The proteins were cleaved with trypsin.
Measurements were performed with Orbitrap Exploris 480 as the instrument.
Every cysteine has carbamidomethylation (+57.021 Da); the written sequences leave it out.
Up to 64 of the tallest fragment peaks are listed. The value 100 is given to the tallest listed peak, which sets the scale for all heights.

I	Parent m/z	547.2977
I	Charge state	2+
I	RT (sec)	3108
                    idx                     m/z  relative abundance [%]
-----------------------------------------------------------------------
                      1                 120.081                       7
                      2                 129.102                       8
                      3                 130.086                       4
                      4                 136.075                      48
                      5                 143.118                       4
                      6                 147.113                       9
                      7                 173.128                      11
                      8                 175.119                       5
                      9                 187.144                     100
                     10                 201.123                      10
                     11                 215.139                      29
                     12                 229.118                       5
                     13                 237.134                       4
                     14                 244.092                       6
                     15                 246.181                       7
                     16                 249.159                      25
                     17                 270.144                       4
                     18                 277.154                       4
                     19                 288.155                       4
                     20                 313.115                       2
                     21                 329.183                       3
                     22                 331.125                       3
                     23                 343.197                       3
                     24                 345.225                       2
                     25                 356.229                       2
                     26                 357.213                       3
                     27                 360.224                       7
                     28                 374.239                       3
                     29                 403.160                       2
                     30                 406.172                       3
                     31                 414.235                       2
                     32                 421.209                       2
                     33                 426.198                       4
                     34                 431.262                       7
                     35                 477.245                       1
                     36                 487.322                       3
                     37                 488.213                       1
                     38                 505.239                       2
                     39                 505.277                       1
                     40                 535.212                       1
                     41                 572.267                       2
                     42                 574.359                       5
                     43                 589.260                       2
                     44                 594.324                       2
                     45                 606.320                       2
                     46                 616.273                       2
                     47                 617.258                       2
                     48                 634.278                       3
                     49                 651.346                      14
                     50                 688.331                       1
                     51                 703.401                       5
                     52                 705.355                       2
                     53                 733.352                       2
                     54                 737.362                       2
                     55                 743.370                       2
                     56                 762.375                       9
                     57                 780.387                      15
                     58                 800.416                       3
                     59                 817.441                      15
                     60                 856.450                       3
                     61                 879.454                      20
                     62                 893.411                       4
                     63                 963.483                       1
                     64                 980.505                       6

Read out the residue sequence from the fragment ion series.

Charge 2+ and m/z 547.2977 put the neutral mass of the precursor at 1092.581 Da.

The y-ion series, read from the C-terminus, with a start of 19.018 (water plus a proton):
y1 147.113: +128.095 = K
y2 246.181: +99.068 = V
y3 360.224: +114.043 = N
y4 431.262: +71.038 = A
y5 594.324: +163.062 = Y
y6 651.346: +57.022 = G
y7 780.387: +129.041 = E
y8 879.454: +99.067 = V
MH+ minus the last y ion: 214.13 = a gap that could be L/I + T

Result: <214.13>VEGYANVK, incomplete where a mass is shown.

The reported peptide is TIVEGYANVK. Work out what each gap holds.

214.13: TI, 214.132 by calculation
The whole peptide comes to 1092.582 Da, against 1092.581 measured.

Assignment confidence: 99%
What each peak is: 187.144 = a2, 136.075 = immonium Y, 215.139 = b2, 879.454 = y8, 780.387 = y7, 651.346 = y6, 201.123 = int(VE-CO), 147.113 = y1, 762.375 = y7-H2O, 129.102 = y1-H2O, 246.181 = y2, 431.262 = y4, 360.224 = y3, 229.118 = int(VE), 130.086 = y1-NH3, 343.197 = y3-NH3, 406.172 = int(GYAN), 594.324 = y5, 414.235 = y4-NH3